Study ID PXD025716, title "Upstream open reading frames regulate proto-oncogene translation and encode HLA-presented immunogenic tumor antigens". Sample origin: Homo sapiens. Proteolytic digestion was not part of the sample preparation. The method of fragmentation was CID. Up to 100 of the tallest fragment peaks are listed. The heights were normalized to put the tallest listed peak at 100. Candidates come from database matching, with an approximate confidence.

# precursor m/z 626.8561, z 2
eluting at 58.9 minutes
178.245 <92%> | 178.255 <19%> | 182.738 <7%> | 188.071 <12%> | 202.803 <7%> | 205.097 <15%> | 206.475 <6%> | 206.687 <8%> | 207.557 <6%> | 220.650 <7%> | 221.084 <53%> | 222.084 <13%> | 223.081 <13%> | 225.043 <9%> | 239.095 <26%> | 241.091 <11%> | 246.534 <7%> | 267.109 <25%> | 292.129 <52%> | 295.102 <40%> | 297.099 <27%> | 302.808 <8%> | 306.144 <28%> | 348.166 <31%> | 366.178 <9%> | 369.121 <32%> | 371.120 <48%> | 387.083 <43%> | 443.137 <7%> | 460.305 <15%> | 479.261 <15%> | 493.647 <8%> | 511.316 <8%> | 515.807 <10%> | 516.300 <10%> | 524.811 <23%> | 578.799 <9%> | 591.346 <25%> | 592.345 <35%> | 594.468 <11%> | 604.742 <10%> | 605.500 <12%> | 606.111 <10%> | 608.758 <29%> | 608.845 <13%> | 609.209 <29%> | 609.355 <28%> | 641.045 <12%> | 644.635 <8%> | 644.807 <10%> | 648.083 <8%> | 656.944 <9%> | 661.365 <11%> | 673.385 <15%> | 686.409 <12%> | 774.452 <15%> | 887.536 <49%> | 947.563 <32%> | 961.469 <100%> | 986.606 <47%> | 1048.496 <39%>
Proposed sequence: HEVILKNITW
How sure: high, 99%
Calculated mass: 1251.6976 Da; Precursor mass error: +0.1 ppm; Share of listed intensity explained: 27%; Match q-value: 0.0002; Source protein: Dymeclin (DYM, Q7RTS9); Position in protein: 415-424; Protein's organism: Homo sapiens; Order taken from the database: H1-E2, K6-I8
Matched peaks: 205.097 y1+, 267.109 b2+, 306.144 y2+, 348.166 b3-H2O+, 366.178 b3+, 479.261 b4+, 515.807 b9-H2O++, 516.300 b9-NH3++, 524.811 b9++, 592.345 b5+, 661.365 y5+, 774.452 y6+, 887.536 y7+, 947.563 b8+, 986.606 y8+